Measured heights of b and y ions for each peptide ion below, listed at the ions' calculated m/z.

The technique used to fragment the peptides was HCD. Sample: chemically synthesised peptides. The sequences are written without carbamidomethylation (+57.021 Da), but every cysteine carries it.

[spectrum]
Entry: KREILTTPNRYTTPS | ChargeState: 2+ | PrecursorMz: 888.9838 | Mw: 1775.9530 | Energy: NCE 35
• productMz:203.103 ab:100 assignment:y2
• productMz:285.203 ab:35 assignment:b2
• productMz:304.150 ab:20 assignment:y3
• productMz:414.246 ab:24 assignment:b3
• productMz:527.330 ab:13 assignment:b4
• productMz:605.357 ab:52 assignment:b10++
• productMz:640.414 ab:15 assignment:b5
• productMz:686.888 ab:9 assignment:b11++
• productMz:724.362 ab:6 assignment:y6
• productMz:737.412 ab:7 assignment:b12++
• productMz:741.462 ab:15 assignment:b6
• productMz:787.936 ab:22 assignment:b13++
• productMz:824.936 ab:31 assignment:y14++
• productMz:836.462 ab:13 assignment:b14++
• productMz:842.509 ab:28 assignment:b7
• productMz:935.458 ab:43 assignment:y8
• productMz:1036.506 ab:19 assignment:y9
• productMz:1053.605 ab:11 assignment:b9
• productMz:1137.553 ab:31 assignment:y10
• productMz:1250.638 ab:24 assignment:y11
• productMz:1363.722 ab:19 assignment:y12
• productMz:1492.764 ab:17 assignment:y13

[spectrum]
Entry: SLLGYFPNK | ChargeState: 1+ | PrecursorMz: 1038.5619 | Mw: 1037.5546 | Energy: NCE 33
• productMz:147.113 ab:2 assignment:y1
• productMz:201.123 ab:6 assignment:b2
• productMz:261.156 ab:14 assignment:y2
• productMz:314.207 ab:4 assignment:b3
• productMz:358.208 ab:100 assignment:y3
• productMz:371.229 ab:13 assignment:b4
• productMz:505.277 ab:34 assignment:y4
• productMz:534.292 ab:9 assignment:b5
• productMz:668.340 ab:3 assignment:y5
• productMz:681.361 ab:3 assignment:b6
• productMz:725.362 ab:10 assignment:y6
• productMz:838.446 ab:6 assignment:y7

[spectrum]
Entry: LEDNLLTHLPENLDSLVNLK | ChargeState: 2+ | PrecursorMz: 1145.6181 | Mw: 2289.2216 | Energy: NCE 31
• productMz:147.113 ab:9 assignment:y1
• productMz:260.197 ab:13 assignment:y2
• productMz:374.240 ab:29 assignment:y3
• productMz:472.204 ab:12 assignment:b4
• productMz:473.308 ab:18 assignment:y4
• productMz:585.288 ab:18 assignment:b5
• productMz:586.392 ab:4 assignment:y5
• productMz:673.424 ab:20 assignment:y6
• productMz:695.354 ab:6 assignment:b12++
• productMz:698.372 ab:5 assignment:b6
• productMz:788.451 ab:3 assignment:y7
• productMz:799.420 ab:4 assignment:b7
• productMz:809.410 ab:5 assignment:b14++
• productMz:852.926 ab:12 assignment:b15++
• productMz:936.479 ab:39 assignment:b8
• productMz:967.041 ab:4 assignment:y17++
• productMz:1015.578 ab:4 assignment:y9
• productMz:1024.555 ab:5 assignment:y18++
• productMz:1049.563 ab:54 assignment:b9
• productMz:1072.565 ab:4 assignment:b19++
• productMz:1241.674 ab:100 assignment:y11
• productMz:1275.658 ab:5 assignment:b11
• productMz:1354.758 ab:22 assignment:y12
• productMz:1491.817 ab:19 assignment:y13
• productMz:1502.785 ab:4 assignment:b13
• productMz:1592.864 ab:18 assignment:y14
• productMz:1617.812 ab:9 assignment:b14
• productMz:1705.948 ab:4 assignment:y15
• productMz:1817.928 ab:4 assignment:b16